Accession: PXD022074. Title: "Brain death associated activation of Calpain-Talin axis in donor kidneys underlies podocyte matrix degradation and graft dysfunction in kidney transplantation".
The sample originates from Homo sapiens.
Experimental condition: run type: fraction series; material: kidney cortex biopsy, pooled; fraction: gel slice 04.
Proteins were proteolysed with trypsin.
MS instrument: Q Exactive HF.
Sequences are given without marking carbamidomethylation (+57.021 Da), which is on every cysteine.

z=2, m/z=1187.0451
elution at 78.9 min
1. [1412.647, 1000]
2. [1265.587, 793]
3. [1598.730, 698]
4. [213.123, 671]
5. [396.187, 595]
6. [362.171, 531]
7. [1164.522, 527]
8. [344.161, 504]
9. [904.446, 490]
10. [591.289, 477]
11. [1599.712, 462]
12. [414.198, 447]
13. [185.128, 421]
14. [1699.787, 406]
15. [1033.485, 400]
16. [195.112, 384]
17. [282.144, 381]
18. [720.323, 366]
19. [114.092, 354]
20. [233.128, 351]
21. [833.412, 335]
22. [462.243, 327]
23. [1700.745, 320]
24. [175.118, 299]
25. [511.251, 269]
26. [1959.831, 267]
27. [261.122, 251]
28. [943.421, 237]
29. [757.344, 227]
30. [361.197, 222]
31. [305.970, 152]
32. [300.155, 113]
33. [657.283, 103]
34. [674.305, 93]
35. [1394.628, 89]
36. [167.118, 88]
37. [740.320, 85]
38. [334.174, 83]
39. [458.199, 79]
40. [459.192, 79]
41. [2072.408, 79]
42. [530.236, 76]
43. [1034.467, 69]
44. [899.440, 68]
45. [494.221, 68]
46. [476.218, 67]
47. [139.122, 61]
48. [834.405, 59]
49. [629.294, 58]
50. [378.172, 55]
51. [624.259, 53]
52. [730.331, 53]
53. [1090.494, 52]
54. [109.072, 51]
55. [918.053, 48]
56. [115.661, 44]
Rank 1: [Acetyl]-VASNPYTWFTMEALEETWR
Reliability: 85%
Also possible: -
Mods: acetylation on the N-terminus; Calculated monoisotopic mass: 2372.0783 Da; Share of listed intensity explained: 84%; Cleavages seen: 17 of 18; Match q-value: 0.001; Neutral mass: 2372.076 Da
Annotation: y1 at 175.118, y2 at 361.197, y3 at 462.243, y4 at 591.289, y5 at 720.323, y6 at 833.412, y7 at 904.446, y8 at 1033.485, y9 at 1164.522, y10 at 1265.587, y11 at 1412.647, y12 at 1598.730, y13 at 1699.787, b2 at 213.123, b3 at 300.155, b4 at 414.198, b5 at 511.251, b6 at 674.305, y11-18 at 1394.628, b2-18 at 195.112, b3-18 at 282.144, b4-18 at 396.187, b5-17 at 494.221, b6-17 at 657.283, b7-18 at 757.344, b8-18 at 943.421, b9-18 at 1090.494, a1 at 114.092, a2 at 185.128, int. PY-28 at 233.128, int. PY at 261.122, int. PYT-18 at 344.161, int. PYT at 362.171